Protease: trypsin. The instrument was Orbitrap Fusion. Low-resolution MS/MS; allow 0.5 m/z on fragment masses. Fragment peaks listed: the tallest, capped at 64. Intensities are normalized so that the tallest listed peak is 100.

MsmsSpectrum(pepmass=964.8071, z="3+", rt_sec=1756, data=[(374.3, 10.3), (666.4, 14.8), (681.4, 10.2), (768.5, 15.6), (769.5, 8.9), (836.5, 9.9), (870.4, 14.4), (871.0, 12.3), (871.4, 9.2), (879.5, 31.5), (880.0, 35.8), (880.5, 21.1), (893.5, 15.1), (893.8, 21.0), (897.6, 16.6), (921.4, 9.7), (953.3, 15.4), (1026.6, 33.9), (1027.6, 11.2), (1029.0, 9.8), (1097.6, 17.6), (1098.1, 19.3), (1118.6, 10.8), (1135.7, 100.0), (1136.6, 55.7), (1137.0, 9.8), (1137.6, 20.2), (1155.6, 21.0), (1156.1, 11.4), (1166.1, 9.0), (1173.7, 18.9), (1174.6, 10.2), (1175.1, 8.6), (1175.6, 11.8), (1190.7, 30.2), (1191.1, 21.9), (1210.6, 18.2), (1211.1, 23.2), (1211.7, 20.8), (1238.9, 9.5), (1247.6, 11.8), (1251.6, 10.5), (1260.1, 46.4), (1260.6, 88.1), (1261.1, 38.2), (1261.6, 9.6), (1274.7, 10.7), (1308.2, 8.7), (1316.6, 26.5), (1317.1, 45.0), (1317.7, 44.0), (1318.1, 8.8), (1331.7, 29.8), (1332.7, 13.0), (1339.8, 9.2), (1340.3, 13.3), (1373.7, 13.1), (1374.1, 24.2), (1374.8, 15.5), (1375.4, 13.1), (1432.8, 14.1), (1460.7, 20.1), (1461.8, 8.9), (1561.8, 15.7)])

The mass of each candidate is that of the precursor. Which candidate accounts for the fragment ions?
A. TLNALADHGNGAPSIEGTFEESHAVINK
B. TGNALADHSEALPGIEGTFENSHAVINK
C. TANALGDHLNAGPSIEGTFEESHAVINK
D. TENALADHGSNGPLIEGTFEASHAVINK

A; TLNALADHGNGAPSIEGTFEESHAVINK. Matches among the b and y ions: 24 for A, 9 for B, 21 for C and 12 for D.

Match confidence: firm
Ion assignments:
374.3	y3+
666.4	y12++
681.4	y6+
768.5	y7+
769.5	y7+ isotope
836.5	b8+
879.5	y16++
893.5	b9+
893.8	y26+++
897.6	y8+
1026.6	y9+
1027.6	y9+ isotope
1029.0	y20++
1097.6	y21++ or b22-H2O++
1118.6	b12-NH3+
1135.7	b12+
1136.6	b12+ isotope
1166.1	b23-H2O++
1173.7	y10+
1174.6	y10+ isotope
1175.1	b23++
1190.7	y23++
1210.6	b24++
1260.1	b25++
1274.7	y11+
1317.1	b26++
1331.7	y12+
1332.7	y12+ isotope
1339.8	y26++
1373.7	b27++
1432.8	b15+
1460.7	y13+
1461.8	y13+ isotope
1561.8	b16+